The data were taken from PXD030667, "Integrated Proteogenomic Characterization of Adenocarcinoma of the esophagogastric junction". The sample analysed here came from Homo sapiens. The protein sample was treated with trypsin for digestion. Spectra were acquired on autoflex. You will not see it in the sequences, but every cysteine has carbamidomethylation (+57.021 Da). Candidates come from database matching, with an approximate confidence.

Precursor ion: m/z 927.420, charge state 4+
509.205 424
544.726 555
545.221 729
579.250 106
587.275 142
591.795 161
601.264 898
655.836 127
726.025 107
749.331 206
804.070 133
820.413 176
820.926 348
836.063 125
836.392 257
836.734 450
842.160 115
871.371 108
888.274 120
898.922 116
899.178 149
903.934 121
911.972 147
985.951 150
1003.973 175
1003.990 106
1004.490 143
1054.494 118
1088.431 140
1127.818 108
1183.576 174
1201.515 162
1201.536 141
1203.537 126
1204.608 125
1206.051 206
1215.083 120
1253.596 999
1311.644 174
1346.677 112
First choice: HNLFEDNM(ox)ALPSESVSSLTDLKPPTGSNQAS(ph)PAR (confidence 25%) / HNLFEDNM(ox)ALPSESVS(ph)SLTDLKPPTGSNQASPAR (confidence 15%) / HNLFEDNM(ox)ALPSESVSS(ph)LTDLKPPTGSNQASPAR (confidence 15%)
Positional isomers that this scan does not fully resolve.
Measured neutral mass: 3705.651 Da
Matched peaks under the best match:
- y19++, 1003.973
- y24++, 1253.596
- y24+++, 836.063
- b8++, 509.205
- b9, 1088.431
- b9++, 544.726
- b10, 1201.536
- b10++, 601.264
- y24-H3PO4++, 1204.608
- b13-NH3++, 749.331
- b18-NH3++, 985.951
- b24-NH3++, 1311.644
- y24+++ isotope, 836.392